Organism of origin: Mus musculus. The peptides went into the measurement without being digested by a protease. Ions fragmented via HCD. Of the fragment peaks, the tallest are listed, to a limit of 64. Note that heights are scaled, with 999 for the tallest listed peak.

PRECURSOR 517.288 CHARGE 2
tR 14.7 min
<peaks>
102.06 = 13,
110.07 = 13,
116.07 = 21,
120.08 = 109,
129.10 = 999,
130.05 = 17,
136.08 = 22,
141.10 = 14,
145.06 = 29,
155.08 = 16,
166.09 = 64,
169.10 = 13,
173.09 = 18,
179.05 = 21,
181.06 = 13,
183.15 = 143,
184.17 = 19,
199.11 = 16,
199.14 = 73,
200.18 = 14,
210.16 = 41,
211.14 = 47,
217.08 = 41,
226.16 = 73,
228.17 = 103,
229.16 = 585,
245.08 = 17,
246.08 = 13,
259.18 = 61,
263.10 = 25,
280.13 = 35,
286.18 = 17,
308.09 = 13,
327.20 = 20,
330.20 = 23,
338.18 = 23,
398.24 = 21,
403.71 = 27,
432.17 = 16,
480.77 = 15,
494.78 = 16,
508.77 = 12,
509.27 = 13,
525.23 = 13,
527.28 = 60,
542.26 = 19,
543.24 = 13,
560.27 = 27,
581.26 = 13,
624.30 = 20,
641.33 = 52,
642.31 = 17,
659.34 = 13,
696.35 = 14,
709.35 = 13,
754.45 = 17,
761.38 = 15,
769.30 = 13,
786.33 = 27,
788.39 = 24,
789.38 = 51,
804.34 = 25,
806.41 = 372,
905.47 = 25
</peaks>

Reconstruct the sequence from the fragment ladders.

The precursor is at m/z 517.288, its charge is 2+, and its neutral mass is 1032.561 Da.

The y series goes from the C-terminus, and its starting value is water plus a proton (19.018):
y1 166.09: +147.07 = F
y2 280.13: +114.04 = N
y? 581.26: +301.13 = a gap (residues unknown)
y? 709.35: +128.09 = K
y? 806.41: +97.06 = P
y? 905.47: +99.06 = V
Subtracting the last y ion from MH+: 128.10 = K

The b ions, taken from the N-terminus, build up from a proton (1.007):
b2 228.17: +227.16 = a gap that fits K + V (order open)
b? 754.45: +526.28 = a gap (residues unknown)
What remains between the final b ion and the whole peptide (MH+, less water)? 261.11 = a gap that fits F + N (order open)

Putting the steps together: KVPK[gap 301.13]NF. This is not a full sequence.

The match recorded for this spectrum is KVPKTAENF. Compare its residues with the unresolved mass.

The gap of 301.13 is TAE, calculated 301.127.
The whole peptide comes to 1032.560 Da, against 1032.561 measured.

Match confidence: very strong
Fragment assignments: 102.06 imm. E; 120.08 imm. F; 166.09 y(1); 200.18 a(2); 210.16 b(2)-H2O; 211.14 b(2)-NH3; 228.17 b(2); 263.10 y(2)-NH3; 280.13 y(2); 327.20 PKT internal; 398.24 PKTA internal; 403.71 y(7)++; 508.77 parent-NH3++; 509.27 parent-NH3++ iso1; 527.28 PKTAE internal; 581.26 y(5); 641.33 PKTAEN internal; 709.35 y(6); 754.45 b(7); 788.39 y(7)-H2O; 789.38 y(7)-NH3; 806.41 y(7); 905.47 y(8)